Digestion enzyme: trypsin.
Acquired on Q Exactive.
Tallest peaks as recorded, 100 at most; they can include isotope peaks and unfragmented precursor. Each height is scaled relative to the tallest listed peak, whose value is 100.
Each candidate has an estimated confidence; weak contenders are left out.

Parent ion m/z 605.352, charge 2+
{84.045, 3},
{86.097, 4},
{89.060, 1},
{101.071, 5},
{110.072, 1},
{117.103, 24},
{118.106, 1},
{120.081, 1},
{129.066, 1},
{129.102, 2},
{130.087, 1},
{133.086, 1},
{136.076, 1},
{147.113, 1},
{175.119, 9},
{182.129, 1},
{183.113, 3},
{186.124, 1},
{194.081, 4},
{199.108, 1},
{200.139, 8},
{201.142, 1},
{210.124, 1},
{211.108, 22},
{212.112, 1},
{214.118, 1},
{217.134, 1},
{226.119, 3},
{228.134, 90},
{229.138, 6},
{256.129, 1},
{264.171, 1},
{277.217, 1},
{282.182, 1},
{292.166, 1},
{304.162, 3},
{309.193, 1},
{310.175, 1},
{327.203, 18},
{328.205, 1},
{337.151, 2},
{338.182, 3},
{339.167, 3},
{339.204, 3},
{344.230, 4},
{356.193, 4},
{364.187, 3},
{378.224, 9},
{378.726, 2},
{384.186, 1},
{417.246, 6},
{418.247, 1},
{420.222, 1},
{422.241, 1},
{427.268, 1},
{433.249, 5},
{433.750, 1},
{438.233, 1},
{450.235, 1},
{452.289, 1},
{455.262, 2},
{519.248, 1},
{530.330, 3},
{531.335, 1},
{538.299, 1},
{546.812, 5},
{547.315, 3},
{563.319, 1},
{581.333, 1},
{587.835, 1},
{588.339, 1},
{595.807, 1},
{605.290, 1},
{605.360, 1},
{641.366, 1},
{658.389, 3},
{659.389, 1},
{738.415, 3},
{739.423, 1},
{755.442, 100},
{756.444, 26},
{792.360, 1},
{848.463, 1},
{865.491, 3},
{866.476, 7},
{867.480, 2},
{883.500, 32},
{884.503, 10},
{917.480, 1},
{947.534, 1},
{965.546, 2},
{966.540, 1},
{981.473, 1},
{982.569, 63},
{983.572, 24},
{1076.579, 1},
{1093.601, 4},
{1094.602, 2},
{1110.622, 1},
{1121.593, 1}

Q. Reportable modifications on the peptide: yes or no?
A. No, there is none to report.

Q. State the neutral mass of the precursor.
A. Taking the proton mass 1.00728 off the m/z and then multiplying by 2 gives 1208.689 Da.

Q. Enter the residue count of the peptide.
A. Peptide length = 10 residues.

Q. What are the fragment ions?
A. 755.44 (y6) | 228.13 (b2) | 982.57 (y8) | 883.50 (y7) | 756.44 (y6 iso1) | 983.57 (y8 iso1) | 211.11 (b2-NH3) | 327.20 (b3) | 884.50 (y7 iso1) | 378.22 (y6++) | 175.12 (y1) | 200.14 (a2) | 866.48 (y7-NH3) | 417.25 (y3) | 229.14 (b2 iso1) | 546.81 (y9-H2O++) | 433.25 (y7-H2O++) | 101.07 (imm(Q)) | 86.10 (imm(L/I)) | 1093.60 (y9-NH3) | 356.19 (internal QVQ) | 865.49 (y7-H2O) | 530.33 (y4) | 304.16 (y2) | 226.12 (internal QP) | 738.42 (y6-NH3) | 339.20 (internal PQI) | 547.32 (y9-H2O++ iso1) | 84.05 (imm(E-H2O)) | 658.39 (y5) | 455.26 (b4) | 378.73 (y6++ iso1) | 965.55 (y8-NH3) | 867.48 (y7-NH3 iso1) | 1094.60 (y9-NH3 iso1) | 210.12 (b2-H2O) | 328.21 (b3 iso1) | 433.75 (y7-H2O++ iso1) | 212.11 (b2-NH3 iso1) | 438.23 (b4-NH3) | 452.29 (internal PQII) | 581.33 (internal PQIIE) | 310.18 (b3-NH3) | 1110.62 (y9) | 641.37 (y5-NH3) | 427.27 (a4) | 739.42 (y6-NH3 iso1) | 309.19 (b3-H2O) | 659.39 (y5 iso1) | 531.34 (y4 iso1) | 418.25 (y3 iso1) | 201.14 (a2 iso1)

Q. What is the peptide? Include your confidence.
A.
1. VQVQPQIIER | 0.99

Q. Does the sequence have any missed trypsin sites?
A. None present.